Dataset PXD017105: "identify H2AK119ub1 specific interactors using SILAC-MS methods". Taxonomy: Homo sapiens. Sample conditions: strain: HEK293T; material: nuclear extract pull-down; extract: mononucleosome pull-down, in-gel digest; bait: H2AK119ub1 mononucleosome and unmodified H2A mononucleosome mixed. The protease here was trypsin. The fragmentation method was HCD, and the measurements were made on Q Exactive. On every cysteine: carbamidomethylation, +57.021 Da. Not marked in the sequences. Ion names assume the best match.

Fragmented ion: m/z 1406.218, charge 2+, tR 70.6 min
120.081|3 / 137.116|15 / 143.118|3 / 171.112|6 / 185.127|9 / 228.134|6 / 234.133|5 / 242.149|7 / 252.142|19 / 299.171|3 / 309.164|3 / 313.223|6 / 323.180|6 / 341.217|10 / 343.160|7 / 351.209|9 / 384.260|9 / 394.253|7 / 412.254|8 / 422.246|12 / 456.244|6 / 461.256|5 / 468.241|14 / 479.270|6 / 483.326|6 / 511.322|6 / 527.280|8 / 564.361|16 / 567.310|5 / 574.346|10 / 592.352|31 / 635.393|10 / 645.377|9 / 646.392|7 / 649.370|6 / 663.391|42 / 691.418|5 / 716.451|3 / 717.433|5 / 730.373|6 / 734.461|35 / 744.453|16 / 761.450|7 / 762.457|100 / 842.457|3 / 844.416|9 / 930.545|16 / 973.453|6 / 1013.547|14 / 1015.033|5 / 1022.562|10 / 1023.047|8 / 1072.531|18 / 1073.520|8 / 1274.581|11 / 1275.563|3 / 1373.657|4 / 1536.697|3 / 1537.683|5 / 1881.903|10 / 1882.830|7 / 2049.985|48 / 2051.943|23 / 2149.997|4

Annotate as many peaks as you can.
y1+ +R(+10) 185.127 | y4+ +GPE 468.241 | y5+ +V 567.310 | y6+ +Y 730.373 | y7+ +N 844.416 | y8+ +E 973.453 | y9+ +V 1072.531 | y11+ +SD 1274.581 | y12+ +V 1373.657 | y13+ +Y 1536.697 | y16+ +PTF 1881.903 | y18+ +PA 2049.985 | b2+ +K(+8)D 252.142 | b3+ +G 309.164 | b4+ +L 422.246 | b5+ +G 479.270 | b6+ +L 592.352 | b7+ +A 663.391 | b8+ +V 762.457 | b10+ +PA 930.545 | b2-H2O+ 234.133 | b5-H2O+ 461.256 | b6-H2O+ 574.346 | b7-H2O+ 645.377 | b8-H2O+ 744.453 | a4+ 394.253 | a6+ 564.361 | a7+ 635.393 | a8+ 734.461 | internal GL-CO 143.118 | internal GL 171.112 | internal GLG 228.134 | internal GLA 242.149 | internal GLGL 341.217 | internal VEN 343.160 | immonium F 120.081

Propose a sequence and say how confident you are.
{"K(+8)DGLGLAVPAPTFYVSDVENYVGPER(+10)": "99%"}

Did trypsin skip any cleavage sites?
Zero missed sites.

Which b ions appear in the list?
b2, b3, b4, b5, b6, b7, b8 and b10.

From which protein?
Lysine-specific demethylase PHF2 (PHF2, O75151), residues 132 to 157.

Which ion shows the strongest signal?
The peak at m/z 762.457 belongs to b8+, i.e. the first 8 residues (KDGLGLAV), charge 1+.